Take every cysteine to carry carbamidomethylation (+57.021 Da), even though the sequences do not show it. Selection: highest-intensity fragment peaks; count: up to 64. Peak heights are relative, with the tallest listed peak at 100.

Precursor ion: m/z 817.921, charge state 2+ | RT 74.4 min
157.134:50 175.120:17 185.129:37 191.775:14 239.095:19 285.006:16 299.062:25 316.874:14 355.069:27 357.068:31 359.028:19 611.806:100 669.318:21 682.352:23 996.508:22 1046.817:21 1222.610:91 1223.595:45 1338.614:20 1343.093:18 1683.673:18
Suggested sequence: AILDPENTVYESKR
Probability correct: 0.90
Competing matches: n/a
Modifications: none | Molecular formula: C71H115N19O25 | Bond coverage: 6 of 13 | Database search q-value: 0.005 | Protein's organism: Aquifex aeolicus
Marked peaks: 157.134 (a2), 175.120 (y1), 185.129 (b2), 611.806 (y10^2), 669.318 (y11^2), 682.352 (y5), 996.508 (y8), 1222.610 (y10)

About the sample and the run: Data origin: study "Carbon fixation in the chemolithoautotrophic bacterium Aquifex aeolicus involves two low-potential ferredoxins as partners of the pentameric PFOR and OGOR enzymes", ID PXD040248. This one is from Aquifex aeolicus. Conditions of this sample: strain: VF5; material: cells; medium: SME mineral medium with H2/CO2 and thiosulfate; time: late exponential phase; extract: soluble fraction. Protein digestion was performed with trypsin. Instrument and fragmentation method: Q Exactive, HCD.